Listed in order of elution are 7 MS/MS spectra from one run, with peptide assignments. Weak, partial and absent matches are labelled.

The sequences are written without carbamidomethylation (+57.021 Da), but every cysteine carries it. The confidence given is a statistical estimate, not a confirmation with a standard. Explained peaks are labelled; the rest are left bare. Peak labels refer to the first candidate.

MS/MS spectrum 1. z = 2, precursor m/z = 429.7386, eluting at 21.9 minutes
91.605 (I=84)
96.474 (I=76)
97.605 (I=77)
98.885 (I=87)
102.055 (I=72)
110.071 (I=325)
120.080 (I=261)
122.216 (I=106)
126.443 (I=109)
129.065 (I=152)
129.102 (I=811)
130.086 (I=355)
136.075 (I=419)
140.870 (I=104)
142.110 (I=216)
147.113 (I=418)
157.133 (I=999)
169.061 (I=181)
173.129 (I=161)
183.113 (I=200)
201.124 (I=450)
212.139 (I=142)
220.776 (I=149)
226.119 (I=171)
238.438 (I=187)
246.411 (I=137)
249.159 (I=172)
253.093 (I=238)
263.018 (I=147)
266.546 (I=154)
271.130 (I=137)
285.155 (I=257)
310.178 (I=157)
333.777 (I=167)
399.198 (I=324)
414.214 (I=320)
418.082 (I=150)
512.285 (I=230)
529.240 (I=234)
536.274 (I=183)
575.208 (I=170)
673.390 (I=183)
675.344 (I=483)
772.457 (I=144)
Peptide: not identified

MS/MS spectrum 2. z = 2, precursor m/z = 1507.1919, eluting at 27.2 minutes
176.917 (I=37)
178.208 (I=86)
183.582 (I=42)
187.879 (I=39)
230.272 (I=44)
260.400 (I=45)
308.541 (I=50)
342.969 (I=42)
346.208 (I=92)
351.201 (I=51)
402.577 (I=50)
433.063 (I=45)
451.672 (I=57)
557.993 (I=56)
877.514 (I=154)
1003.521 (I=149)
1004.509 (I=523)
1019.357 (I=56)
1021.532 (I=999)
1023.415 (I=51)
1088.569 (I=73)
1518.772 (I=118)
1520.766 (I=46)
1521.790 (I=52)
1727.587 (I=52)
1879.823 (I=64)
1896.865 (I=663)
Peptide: no peptide assigned

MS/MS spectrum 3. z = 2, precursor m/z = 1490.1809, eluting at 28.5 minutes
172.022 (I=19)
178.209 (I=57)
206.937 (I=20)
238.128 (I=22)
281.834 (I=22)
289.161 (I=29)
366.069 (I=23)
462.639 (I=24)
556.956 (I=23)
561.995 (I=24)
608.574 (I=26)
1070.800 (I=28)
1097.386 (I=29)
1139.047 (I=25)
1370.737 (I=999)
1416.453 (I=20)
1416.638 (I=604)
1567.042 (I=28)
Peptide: none found

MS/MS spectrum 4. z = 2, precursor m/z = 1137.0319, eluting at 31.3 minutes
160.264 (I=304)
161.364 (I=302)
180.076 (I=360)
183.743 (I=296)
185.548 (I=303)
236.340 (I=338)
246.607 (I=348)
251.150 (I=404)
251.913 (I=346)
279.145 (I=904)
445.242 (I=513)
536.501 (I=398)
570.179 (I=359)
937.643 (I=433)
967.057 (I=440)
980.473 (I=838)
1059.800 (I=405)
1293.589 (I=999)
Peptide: unassigned

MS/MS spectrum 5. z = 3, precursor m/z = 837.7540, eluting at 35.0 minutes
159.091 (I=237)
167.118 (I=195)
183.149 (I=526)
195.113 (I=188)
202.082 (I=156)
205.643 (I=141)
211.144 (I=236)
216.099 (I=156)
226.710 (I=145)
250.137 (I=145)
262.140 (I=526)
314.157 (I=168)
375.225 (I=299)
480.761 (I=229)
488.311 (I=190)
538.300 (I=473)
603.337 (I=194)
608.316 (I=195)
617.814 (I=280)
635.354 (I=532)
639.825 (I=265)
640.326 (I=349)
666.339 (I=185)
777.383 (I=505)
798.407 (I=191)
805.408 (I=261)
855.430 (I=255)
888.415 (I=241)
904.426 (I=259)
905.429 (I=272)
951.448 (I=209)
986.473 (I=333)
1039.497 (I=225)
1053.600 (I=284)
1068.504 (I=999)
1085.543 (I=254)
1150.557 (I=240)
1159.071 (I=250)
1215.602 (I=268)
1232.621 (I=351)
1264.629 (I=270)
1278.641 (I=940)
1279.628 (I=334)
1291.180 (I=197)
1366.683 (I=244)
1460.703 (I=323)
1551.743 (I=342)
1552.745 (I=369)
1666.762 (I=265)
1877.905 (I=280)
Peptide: no peptide assigned
Seems to contain ions of: KVIISAPSADAPMFVMGVNHETAK [z=3] - 798.407 = y7; 855.430 = y8; 986.473 = y9; 1053.600 = b11; 1085.543 = y10; 1460.703 = y13

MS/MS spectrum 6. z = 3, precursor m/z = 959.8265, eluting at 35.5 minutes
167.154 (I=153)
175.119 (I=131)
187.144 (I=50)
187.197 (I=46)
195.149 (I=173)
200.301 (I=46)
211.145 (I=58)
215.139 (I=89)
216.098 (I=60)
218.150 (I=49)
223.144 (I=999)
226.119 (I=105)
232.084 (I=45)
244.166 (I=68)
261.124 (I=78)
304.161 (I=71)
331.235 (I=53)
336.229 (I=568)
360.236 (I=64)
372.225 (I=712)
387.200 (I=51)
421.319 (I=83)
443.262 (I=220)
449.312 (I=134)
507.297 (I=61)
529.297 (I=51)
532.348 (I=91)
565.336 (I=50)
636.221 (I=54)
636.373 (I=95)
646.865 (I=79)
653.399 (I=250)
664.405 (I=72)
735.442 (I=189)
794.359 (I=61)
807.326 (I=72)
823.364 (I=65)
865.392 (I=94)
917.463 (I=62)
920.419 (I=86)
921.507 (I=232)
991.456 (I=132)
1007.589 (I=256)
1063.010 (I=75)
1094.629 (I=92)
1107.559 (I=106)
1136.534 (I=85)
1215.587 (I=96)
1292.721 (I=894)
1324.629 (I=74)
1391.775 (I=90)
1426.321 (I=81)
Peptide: no confident match

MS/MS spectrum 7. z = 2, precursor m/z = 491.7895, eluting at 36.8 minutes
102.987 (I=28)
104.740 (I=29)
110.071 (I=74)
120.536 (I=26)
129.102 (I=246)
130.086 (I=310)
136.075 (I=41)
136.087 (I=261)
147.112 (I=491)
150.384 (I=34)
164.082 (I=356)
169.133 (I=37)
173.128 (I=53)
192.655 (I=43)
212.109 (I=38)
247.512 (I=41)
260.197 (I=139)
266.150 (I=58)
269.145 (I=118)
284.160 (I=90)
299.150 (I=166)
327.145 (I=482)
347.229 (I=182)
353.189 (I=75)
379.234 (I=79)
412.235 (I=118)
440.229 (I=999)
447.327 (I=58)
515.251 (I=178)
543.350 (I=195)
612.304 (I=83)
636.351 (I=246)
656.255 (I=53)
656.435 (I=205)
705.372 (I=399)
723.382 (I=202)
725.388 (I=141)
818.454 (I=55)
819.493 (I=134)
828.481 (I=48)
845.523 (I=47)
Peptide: unassigned

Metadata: Sample source (organism): Flavobacterium johnsoniae UW101. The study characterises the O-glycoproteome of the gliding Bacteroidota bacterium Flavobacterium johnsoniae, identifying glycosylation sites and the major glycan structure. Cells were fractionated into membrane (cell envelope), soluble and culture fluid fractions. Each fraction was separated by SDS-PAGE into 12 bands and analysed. The sample: strain: UW101; extract: SDS-PAGE gel bands, trypsin digest. Proteins were cut into peptides with trypsin. Acquisition was done on Orbitrap Fusion Lumos.